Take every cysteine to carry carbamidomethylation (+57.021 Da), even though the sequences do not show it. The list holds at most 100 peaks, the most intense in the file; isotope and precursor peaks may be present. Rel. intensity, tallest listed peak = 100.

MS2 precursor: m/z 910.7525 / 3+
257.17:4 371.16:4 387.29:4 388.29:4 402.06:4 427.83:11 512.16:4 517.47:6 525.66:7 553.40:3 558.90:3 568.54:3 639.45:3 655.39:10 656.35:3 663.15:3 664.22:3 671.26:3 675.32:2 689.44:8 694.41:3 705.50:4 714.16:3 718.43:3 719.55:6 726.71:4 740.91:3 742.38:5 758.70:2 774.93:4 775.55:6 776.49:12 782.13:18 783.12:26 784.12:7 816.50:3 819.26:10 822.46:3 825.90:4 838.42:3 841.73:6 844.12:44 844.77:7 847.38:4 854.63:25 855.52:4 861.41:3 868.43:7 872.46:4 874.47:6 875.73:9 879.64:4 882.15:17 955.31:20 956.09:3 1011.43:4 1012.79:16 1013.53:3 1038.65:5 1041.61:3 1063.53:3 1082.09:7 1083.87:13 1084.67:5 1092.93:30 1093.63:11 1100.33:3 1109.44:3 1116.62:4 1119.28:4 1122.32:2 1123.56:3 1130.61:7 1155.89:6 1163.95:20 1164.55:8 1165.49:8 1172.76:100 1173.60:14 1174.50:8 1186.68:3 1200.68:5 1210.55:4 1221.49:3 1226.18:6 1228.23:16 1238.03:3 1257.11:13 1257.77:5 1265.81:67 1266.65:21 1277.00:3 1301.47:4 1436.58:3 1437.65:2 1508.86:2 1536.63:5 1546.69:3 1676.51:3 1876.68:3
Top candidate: SLGECCDVEDSTTCFN(+0.98)AKGPLLKK
How sure: good, 95%
PTMs: deamidation on N16
Molecular formula: C113H184N30O42S3
Monoisotopic mass: 2729.2347 Da
Precursor mass error: +0.4 ppm
Matched intensity: 50%
Backbone bonds with an ion: 10 of 23
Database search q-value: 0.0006
Organism: Homo sapiens
Order not shown by the fragments: G3-E4, V8-C14, F15-N16, A17-K18, G19-L21, L22-K24
Peak identities: y(20)++ at 1172.76; y(22)++ at 1265.81; y(22)+++ at 844.12; y(19)++ at 1092.93; y(8) at 854.63; y(17)++ at 955.31; y(20)+++ at 782.13; y(23)+++ at 882.15; y(18)++ at 1012.79; y(21)-H2O++ or b(22)++ at 1228.23; y(19)-H2O++ or y(19)-NH3++ at 1083.87; y(8)++ at 427.83; y(6) at 655.39; y(21)-H2O+++ at 819.26; y(3) at 388.29; y(8) iso1 at 855.52; b(4) at 387.29; y(10) at 1116.62; y(2)-H2O at 257.17; y(6) iso1 at 656.35; b(7) at 822.46; b(16) at 1876.68

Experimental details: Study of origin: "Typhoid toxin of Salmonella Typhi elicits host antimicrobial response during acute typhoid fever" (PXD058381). The sample derives from Homo sapiens. Experimental condition: material: blood plasma, immunodepleted of 14 abundant proteins. Protease used: trypsin. The instrument was LTQ Orbitrap Elite, and the fragmentation method was CID. The fragment scans are low resolution (about ±0.5 m/z).